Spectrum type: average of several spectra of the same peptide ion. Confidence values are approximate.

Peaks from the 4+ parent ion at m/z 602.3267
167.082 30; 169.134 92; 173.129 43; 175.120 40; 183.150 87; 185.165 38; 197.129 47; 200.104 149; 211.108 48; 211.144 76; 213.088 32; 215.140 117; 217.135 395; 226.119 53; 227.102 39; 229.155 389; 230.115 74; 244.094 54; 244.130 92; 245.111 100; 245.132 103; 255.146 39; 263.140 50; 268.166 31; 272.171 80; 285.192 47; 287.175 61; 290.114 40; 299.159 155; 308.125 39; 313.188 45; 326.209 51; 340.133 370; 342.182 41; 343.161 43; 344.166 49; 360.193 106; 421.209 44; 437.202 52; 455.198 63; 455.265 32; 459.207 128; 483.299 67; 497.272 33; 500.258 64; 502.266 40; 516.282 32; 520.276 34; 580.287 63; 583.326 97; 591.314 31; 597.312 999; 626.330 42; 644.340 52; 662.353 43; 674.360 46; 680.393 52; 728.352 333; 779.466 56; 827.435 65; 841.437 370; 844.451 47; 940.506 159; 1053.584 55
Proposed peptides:
  GAALTTFISLAGSYLVLMPNNPR - 0.99
Modified residues: none
Monoisotopic mass: 2405.2777 Da
Explained intensity: 56%
From protein: Ribonuclease E (rne, P21513)
Position in protein: 113-135
Species: Escherichia coli
Order taken from the database: G1-A3, T5-F7, I8-Y14
Fragment assignments: 175.12 [y1], 272.17 [y2], 500.26 [y4], 597.31 [y5], 299.16 [y5 2+], 728.35 [y6], 841.44 [y7], 940.51 [y8], 1053.58 [y9], 200.10 [b3], 313.19 [b4], 662.35 [b7], 255.15 [y2-NH3], 580.29 [y5-NH3], 497.27 [b6-H2O], 644.34 [b7-H2O], 844.45 [b9-H2O], 285.19 [a4], 197.13 [int(LT-H2O)], 215.14 [int(LT)], 217.14 [int(LM-CO)], 245.13 [int(LM)], 290.11 [int(GSY-H2O)], 308.13 [int(GSY)], 342.18 [int(LMP)], 421.21 [int(GSYL)]

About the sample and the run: Species of origin: Escherichia coli. Note that fragmentation was by HCD.